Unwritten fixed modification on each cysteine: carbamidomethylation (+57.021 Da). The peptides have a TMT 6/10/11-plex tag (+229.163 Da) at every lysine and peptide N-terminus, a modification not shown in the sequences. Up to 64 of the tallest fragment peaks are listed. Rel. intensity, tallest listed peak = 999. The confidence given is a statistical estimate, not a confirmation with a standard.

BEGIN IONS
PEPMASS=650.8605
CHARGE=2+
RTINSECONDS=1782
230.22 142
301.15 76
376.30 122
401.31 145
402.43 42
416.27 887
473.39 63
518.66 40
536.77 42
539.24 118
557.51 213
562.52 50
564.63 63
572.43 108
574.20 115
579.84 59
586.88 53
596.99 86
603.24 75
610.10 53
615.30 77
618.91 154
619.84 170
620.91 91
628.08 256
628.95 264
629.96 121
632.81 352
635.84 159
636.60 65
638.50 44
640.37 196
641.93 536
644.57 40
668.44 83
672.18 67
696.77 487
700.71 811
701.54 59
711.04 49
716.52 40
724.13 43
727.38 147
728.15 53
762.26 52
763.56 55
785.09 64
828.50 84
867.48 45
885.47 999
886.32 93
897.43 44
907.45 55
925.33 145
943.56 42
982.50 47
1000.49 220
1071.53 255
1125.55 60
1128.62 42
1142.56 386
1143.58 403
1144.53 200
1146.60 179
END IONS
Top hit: ADGTSTYK, 0.99
Bond coverage: 7 of 7
Organism: Homo sapiens
Observed mass: 1299.706 Da
Order taken from the database: none
Fragment assignments: 301.15 -> b(1) | 376.30 -> y(1) | 416.27 -> b(2) | 539.24 -> y(2) | 574.20 -> b(4) | 640.37 -> y(3) | 641.93 -> precursor-H2O 2+ | 727.38 -> y(4) | 762.26 -> b(6) | 828.50 -> y(5) | 867.48 -> y(6)-H2O | 885.47 -> y(6) | 886.32 -> y(6) M+1 | 897.43 -> a(7) | 907.45 -> b(7)-H2O | 925.33 -> b(7) | 982.50 -> y(7)-H2O | 1000.49 -> y(7)

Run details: The sample material stems from Homo sapiens. Sample details: fraction: 18. Proteins were digested with trypsin. Mass spectrometer Orbitrap Fusion Lumos, fragmentation CID. Fragments were measured at unit resolution, so match them within 0.5 m/z.